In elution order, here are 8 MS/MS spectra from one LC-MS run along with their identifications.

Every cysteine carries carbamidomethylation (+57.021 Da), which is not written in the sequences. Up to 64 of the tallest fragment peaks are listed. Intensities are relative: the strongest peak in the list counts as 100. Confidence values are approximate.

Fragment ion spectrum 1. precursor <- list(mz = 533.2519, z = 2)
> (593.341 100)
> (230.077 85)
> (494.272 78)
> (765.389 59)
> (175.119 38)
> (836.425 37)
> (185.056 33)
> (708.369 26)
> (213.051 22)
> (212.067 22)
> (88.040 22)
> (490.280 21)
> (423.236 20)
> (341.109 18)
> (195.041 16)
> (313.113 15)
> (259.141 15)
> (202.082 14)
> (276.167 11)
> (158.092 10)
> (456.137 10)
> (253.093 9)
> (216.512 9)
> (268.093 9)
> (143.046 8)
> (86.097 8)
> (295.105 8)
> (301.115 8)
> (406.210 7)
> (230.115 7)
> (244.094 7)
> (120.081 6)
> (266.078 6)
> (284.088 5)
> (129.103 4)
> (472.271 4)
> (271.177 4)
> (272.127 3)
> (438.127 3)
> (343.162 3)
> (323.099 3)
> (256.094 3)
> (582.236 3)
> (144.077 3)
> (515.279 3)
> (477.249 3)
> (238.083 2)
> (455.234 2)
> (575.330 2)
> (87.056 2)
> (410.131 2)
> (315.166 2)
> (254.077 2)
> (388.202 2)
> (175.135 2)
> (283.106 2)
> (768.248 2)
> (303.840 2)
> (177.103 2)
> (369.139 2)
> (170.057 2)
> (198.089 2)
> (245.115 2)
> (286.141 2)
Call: DNAGDVAFTR, probability 99%
Assignments:
* 175.119 = y1 +R
* 276.167 = y2 +T
* 423.236 = y3 +F
* 494.272 = y4 +A
* 593.341 = y5 +V
* 708.369 = y6 +D
* 765.389 = y7 +G
* 836.425 = y8 +A
* 230.077 = b2 +DN
* 301.115 = b3 +A
* 158.092 = y1-NH3
* 259.141 = y2-NH3
* 406.210 = y3-NH3
* 477.249 = y4-NH3
* 575.330 = y5-H2O
* 212.067 = b2-H2O
* 213.051 = b2-NH3
* 283.106 = b3-H2O
* 284.088 = b3-NH3
* 341.109 = b4-NH3
* 456.137 = b5-NH3
* 88.040 = a1
* 202.082 = a2
* 244.094 = int. AGD
* 272.127 = int. GDV
* 286.141 = int. DVA
* 343.162 = int. AGDV
* 87.056 = immonium N
* 120.081 = immonium F

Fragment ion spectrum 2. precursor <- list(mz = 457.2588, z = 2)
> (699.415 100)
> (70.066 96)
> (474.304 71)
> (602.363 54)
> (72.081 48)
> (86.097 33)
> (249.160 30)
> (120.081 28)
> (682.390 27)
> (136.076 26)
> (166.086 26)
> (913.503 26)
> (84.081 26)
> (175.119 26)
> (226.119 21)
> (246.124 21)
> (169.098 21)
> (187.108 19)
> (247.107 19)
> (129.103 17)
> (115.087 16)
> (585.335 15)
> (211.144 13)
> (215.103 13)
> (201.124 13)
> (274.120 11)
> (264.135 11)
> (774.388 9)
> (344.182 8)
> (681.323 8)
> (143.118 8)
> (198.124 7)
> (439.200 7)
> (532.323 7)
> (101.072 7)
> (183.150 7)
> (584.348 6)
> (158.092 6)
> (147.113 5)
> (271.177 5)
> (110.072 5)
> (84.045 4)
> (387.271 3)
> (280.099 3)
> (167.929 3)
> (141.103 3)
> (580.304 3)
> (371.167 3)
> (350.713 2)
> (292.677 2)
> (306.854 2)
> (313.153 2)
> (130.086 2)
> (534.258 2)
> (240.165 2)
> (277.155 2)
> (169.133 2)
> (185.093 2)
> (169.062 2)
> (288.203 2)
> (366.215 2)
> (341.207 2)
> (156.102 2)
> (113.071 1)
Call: VDPQSVIR, probability 99%
Assignments:
* 175.119 = y1 +R
* 288.203 = y2 +I
* 387.271 = y3 +V
* 474.304 = y4 +S
* 602.363 = y5 +Q
* 699.415 = y6 +P
* 215.103 = b2 +VD
* 158.092 = y1-NH3
* 271.177 = y2-NH3
* 584.348 = y5-H2O
* 585.335 = y5-NH3
* 292.677 = y5-H2O++
* 682.390 = y6-NH3
* 341.207 = y6-H2O++
* 187.108 = a2
* 198.124 = int. PQ-CO
* 226.119 = int. PQ
* 313.153 = int. PQS
* 70.066 = immonium P
* 72.081 = immonium V
* 84.045 = immonium Q-NH3
* 86.097 = immonium L/I
* 101.072 = immonium Q

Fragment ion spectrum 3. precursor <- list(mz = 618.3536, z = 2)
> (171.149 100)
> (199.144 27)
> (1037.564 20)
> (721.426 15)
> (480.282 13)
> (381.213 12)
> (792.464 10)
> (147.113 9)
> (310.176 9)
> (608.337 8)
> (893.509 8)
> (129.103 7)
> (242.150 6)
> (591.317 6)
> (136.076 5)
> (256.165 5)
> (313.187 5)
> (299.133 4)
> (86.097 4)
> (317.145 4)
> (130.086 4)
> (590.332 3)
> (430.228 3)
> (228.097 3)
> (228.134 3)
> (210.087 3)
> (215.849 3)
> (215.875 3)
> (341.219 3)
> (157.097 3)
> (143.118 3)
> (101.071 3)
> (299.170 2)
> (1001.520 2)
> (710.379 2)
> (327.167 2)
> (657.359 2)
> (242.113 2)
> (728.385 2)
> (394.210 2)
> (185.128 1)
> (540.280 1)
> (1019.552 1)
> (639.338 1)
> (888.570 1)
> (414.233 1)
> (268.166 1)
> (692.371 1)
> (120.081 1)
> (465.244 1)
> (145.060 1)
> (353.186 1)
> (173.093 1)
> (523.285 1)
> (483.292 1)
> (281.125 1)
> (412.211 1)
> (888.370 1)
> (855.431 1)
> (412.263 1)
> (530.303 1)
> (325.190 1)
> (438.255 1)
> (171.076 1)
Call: VVGSTALQVAYK, probability 99%
Assignments:
* 147.113 = y1 +K
* 310.176 = y2 +Y
* 381.213 = y3 +A
* 480.282 = y4 +V
* 608.337 = y5 +Q
* 721.426 = y6 +L
* 792.464 = y7 +A
* 893.509 = y8 +T
* 1037.564 = y10 +GS
* 199.144 = b2 +VV
* 256.165 = b3 +G
* 129.103 = y1-H2O
* 130.086 = y1-NH3
* 591.317 = y5-NH3
* 438.255 = y8-H2O++
* 1019.552 = y10-H2O
* 325.190 = b4-H2O
* 171.149 = a2
* 145.060 = int. GS
* 157.097 = int. VG
* 173.093 = int. TA
* 185.128 = int. AL
* 228.134 = int. QV
* 242.150 = int. LQ
* 299.170 = int. QVA
* 313.187 = int. ALQ
* 317.145 = int. GSTA
* 341.219 = int. LQV
* 414.233 = int. TALQ
* 86.097 = immonium L/I
* 101.071 = immonium Q
* 136.076 = immonium Y

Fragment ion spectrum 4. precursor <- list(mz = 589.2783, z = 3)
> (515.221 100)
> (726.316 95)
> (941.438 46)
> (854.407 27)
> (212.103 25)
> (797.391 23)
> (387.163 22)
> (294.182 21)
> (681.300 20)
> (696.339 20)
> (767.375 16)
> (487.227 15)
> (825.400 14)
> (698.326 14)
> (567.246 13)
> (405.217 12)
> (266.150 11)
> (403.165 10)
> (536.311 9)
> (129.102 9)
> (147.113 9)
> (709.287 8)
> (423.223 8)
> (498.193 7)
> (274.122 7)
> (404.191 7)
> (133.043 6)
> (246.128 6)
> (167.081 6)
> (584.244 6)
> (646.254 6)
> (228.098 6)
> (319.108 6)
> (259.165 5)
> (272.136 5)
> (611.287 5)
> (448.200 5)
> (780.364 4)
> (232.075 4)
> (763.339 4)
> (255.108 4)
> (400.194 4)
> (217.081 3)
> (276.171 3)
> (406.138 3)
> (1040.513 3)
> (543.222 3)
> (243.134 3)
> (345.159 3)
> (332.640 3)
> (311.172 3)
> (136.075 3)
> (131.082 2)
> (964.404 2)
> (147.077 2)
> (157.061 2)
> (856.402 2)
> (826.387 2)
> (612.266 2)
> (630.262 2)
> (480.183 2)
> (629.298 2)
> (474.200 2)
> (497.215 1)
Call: DRDQPNVSSACLEFK, probability 99%
Assignments:
* 147.113 = y1 +K
* 294.182 = y2 +F
* 423.223 = y3 +E
* 536.311 = y4 +L
* 696.339 = y5 +C
* 767.375 = y6 +A
* 854.407 = y7 +S
* 941.438 = y8 +S
* 1040.513 = y9 +V
* 272.136 = b2 +DR
* 387.163 = b3 +D
* 515.221 = b4 +Q
* 726.316 = b6 +PN
* 129.102 = y1-H2O
* 276.171 = y2-H2O
* 405.217 = y3-H2O
* 255.108 = b2-NH3
* 497.215 = b4-H2O
* 498.193 = b4-NH3
* 709.287 = b6-NH3
* 404.191 = b7-H2O++
* 448.200 = b8-NH3++
* 487.227 = a4
* 698.326 = a6
* 212.103 = int. PN
* 232.075 = int. AC
* 243.134 = int. LE
* 246.128 = int. CL-CO
* 274.122 = int. CL
* 311.172 = int. PNV
* 319.108 = int. SAC
* 345.159 = int. ACL
* 400.194 = int. RDQ
* 403.165 = int. CLE
* 406.138 = int. SSAC
* 474.200 = int. ACLE
* 133.043 = immonium C(cam)

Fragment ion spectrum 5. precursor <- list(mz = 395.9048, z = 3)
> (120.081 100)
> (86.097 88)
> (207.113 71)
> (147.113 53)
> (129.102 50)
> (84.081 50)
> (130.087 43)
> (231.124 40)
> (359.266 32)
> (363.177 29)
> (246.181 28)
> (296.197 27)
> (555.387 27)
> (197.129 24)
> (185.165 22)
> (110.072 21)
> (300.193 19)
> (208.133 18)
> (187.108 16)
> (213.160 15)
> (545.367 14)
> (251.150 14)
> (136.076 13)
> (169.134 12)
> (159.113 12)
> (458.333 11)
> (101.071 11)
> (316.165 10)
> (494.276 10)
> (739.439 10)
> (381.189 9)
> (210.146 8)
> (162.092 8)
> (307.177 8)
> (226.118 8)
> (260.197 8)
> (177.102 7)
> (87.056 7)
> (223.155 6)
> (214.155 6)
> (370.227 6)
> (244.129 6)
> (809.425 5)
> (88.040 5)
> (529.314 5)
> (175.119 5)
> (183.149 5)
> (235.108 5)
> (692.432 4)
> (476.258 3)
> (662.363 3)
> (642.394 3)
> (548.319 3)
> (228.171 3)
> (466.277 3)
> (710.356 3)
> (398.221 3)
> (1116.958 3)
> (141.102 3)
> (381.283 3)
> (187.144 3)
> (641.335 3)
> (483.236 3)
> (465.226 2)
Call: DKHLFSVLVK, probability 99%
Assignments:
* 147.113 = y1 +K
* 246.181 = y2 +V
* 359.266 = y3 +L
* 458.333 = y4 +V
* 545.367 = y5 +S
* 692.432 = y6 +F
* 244.129 = b2 +DK
* 381.189 = b3 +H
* 494.276 = b4 +L
* 641.335 = b5 +F
* 129.102 = y1-H2O
* 130.087 = y1-NH3
* 228.171 = y2-H2O
* 226.118 = b2-H2O
* 363.177 = b3-H2O
* 476.258 = b4-H2O
* 710.356 = b6-H2O
* 809.425 = b7-H2O
* 88.040 = a1
* 466.277 = a4
* 159.113 = int. SV-CO
* 185.165 = int. VL-CO
* 187.108 = int. SV
* 207.113 = int. FS-CO
* 213.160 = int. VL
* 223.155 = int. HL-CO
* 235.108 = int. FS
* 251.150 = int. HL
* 300.193 = int. SVL
* 398.221 = int. HLF
* 84.081 = immonium K-NH3
* 86.097 = immonium L/I
* 110.072 = immonium H
* 120.081 = immonium F

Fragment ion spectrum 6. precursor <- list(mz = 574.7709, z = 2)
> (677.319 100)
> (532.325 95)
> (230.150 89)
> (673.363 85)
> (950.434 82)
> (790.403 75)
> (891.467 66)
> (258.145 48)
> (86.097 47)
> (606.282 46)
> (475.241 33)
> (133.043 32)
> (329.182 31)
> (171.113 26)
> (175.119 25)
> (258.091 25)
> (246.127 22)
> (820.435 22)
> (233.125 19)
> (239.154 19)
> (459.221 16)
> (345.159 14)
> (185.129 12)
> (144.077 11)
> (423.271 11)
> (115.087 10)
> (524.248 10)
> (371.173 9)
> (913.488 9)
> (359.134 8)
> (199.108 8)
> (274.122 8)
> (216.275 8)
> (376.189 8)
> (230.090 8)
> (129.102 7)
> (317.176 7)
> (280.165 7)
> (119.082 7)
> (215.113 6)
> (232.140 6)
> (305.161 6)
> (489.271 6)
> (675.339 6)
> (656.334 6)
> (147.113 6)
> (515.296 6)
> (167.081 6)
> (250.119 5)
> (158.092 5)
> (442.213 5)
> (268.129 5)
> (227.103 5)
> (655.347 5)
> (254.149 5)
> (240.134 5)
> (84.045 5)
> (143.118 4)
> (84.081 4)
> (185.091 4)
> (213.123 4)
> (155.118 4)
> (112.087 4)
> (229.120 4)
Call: TPCLAMGWGR, probability 99%
Assignments:
* 175.119 = y1 +R
* 232.140 = y2 +G
* 475.241 = y4 +GW
* 606.282 = y5 +M
* 677.319 = y6 +A
* 790.403 = y7 +L
* 950.434 = y8 +C
* 524.248 = y9++ +P
* 199.108 = b2 +TP
* 158.092 = y1-NH3
* 215.113 = y2-NH3
* 171.113 = a2
* 345.159 = int. CLA
* 371.173 = int. PCL
* 442.213 = int. PCLA
* 86.097 = immonium L/I
* 112.087 = immonium R-NH3
* 133.043 = immonium C(cam)

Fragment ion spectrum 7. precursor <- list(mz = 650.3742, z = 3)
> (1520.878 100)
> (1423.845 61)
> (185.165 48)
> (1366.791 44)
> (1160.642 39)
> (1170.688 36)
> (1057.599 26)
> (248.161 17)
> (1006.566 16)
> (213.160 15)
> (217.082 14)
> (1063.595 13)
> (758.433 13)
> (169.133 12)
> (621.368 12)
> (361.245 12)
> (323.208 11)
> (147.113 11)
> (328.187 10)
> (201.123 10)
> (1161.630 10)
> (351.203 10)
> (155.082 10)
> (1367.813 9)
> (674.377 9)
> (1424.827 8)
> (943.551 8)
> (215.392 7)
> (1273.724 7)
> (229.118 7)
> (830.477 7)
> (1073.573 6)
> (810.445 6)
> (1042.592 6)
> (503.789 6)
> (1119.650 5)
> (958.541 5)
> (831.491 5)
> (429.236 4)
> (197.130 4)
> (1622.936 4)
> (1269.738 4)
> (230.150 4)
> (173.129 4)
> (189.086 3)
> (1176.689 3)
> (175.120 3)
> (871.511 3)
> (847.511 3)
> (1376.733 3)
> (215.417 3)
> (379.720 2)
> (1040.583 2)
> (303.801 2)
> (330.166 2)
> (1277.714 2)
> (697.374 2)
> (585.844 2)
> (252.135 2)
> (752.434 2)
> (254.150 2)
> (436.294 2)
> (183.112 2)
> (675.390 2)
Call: VLDTPGPVLNLRPTDITK, probability 99%
Assignments:
* 147.113 = y1 +K
* 248.161 = y2 +T
* 361.245 = y3 +I
* 674.377 = y6 +PTD
* 830.477 = y7 +R
* 943.551 = y8 +L
* 1057.599 = y9 +N
* 1170.688 = y10 +L
* 585.844 = y10++
* 1269.738 = y11 +V
* 1366.791 = y12 +P
* 1423.845 = y13 +G
* 1520.878 = y14 +P
* 213.160 = b2 +VL
* 328.187 = b3 +D
* 429.236 = b4 +T
* 1006.566 = b10
* 1119.650 = b11 +L
* 230.150 = y2-H2O
* 1040.583 = y9-NH3
* 675.390 = y12-NH3++
* 752.434 = y14-NH3++
* 185.165 = a2
* 155.082 = int. PG
* 169.133 = int. PV-CO
* 189.086 = int. DT-CO
* 197.130 = int. PV
* 217.082 = int. DT
* 252.135 = int. PGP
* 254.150 = int. GPV
* 330.166 = int. LDT
* 351.203 = int. PGPV
Apparently also in the isolation window: DLDSLHSFVLR, 2+, precursor 651.35. Ions: y1 175.120, b2 229.118, y5 621.368, y6 758.433, y7 871.511, y9 1073.573

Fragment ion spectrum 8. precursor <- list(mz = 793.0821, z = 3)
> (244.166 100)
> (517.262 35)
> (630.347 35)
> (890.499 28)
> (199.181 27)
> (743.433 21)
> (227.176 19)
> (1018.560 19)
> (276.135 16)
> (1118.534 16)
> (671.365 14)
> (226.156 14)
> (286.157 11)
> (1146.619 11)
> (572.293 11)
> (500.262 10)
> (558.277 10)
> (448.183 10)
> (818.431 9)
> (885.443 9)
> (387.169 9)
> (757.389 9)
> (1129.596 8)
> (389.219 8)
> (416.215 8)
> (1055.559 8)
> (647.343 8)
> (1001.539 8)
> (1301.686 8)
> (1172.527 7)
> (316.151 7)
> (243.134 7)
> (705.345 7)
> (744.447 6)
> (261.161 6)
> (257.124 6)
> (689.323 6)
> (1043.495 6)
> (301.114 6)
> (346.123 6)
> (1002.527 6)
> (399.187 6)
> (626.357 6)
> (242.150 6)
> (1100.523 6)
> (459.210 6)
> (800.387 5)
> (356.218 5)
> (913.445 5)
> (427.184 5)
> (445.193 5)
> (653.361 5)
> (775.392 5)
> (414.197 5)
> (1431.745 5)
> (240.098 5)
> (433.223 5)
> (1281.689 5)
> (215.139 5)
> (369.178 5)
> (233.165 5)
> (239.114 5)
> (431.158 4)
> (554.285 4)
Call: ILETDVFQGDIQQFLITGDPK, probability 99%
Assignments:
* 244.166 = y2 +PK
* 416.215 = y4 +GD
* 517.262 = y5 +T
* 630.347 = y6 +I
* 743.433 = y7 +L
* 890.499 = y8 +F
* 1018.560 = y9 +Q
* 1146.619 = y10 +Q
* 1431.745 = y13 +GDI
* 227.176 = b2 +IL
* 356.218 = b3 +E
* 572.293 = b5 +TD
* 671.365 = b6 +V
* 818.431 = b7 +F
* 1118.534 = b10 +QGD
* 226.156 = y2-H2O
* 399.187 = y4-NH3
* 1001.539 = y9-NH3
* 1129.596 = y10-NH3
* 554.285 = b5-H2O
* 1100.523 = b10-H2O
* 199.181 = a2
* 215.139 = int. IT
* 233.165 = int. FL-CO
* 242.150 = int. IQ
* 243.134 = int. LE
* 257.124 = int. QQ
* 261.161 = int. FL
* 276.135 = int. FQ
* 301.114 = int. QGD
* 316.151 = int. TDV
* 346.123 = int. ETD
* 389.219 = int. QFL
* 414.197 = int. QGDI
* 445.193 = int. ETDV
* 448.183 = int. FQGD
* 459.210 = int. LETD

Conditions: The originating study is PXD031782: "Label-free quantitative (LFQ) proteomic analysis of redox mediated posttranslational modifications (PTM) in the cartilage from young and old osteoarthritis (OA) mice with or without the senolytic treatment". Taxon: Mus musculus. Peptides were generated by digestion with trypsin. Which instrument? Q Exactive HF.